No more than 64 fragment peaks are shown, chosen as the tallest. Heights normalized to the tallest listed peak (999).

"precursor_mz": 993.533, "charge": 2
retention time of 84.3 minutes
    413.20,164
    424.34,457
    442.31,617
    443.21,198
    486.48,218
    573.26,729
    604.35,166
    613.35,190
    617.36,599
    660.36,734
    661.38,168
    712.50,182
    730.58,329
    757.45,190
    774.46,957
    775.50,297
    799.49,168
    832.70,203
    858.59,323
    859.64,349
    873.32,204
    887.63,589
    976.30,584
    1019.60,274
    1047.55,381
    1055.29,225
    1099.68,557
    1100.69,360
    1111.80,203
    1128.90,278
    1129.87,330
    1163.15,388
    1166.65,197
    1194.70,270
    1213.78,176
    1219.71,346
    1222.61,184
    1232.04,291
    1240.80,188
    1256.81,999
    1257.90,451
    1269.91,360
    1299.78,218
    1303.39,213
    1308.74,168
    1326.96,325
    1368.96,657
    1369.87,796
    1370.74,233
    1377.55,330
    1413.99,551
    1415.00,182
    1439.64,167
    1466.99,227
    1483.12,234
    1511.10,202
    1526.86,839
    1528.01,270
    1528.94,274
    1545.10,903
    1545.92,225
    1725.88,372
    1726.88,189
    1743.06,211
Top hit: VSDTTLLQQLLNSMPTPK (99%)
Mods: none
Chemical formula: C86H148N22O29S
Monoisotopic mass: 1985.0503 Da
Explained intensity: 61%
Cleavages seen: 10 of 17
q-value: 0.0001
Protein match: Dihydrolipoamide acetyltransferase, putative (Tb10.70.5380, Q38C09)
Protein positions: 235-252
Protein's organism: Trypanosoma brucei
Observed mass: 1985.051 Da
Order taken from the database: V1-T5, Q9-L10, P15-T16, P17-K18
Assignments: 442.31 [y4], 573.26 [y5], 660.36 [y6], 774.46 [y7], 887.63 [y8], 1128.90 [y10], 1256.81 [y11], 1369.87 [y12], 1483.12 [y13], 617.36 [b6], 730.58 [b7], 858.59 [b8], 1099.68 [b10], 1326.96 [b12], 1413.99 [b13], 1545.10 [b14], 1743.06 [b16], 757.45 [y7-17], 486.48 [b5-18], 712.50 [b7-18], 1194.70 [b11-18], 1308.74 [b12-18], 1526.86 [b14-18], 443.21 [y4 isotope], 661.38 [y6 isotope], 775.50 [y7 isotope], 1100.69 [b10 isotope], 1257.90 [y11 isotope], 1370.74 [y12 isotope], 1415.00 [b13 isotope], 1528.01 [b14-18 isotope], 1545.92 [b14 isotope]

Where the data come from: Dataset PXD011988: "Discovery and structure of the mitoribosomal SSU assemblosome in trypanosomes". The sample was sourced from Trypanosoma brucei brucei TREU927. Experimental condition: strain: TREU927; material: affinity-purified mitoribosomal small subunit assembly intermediate. Proteins were subjected to digestion with trypsin. Which instrument? LTQ Orbitrap Elite. Expect fragment mass errors of up to 0.5 m/z.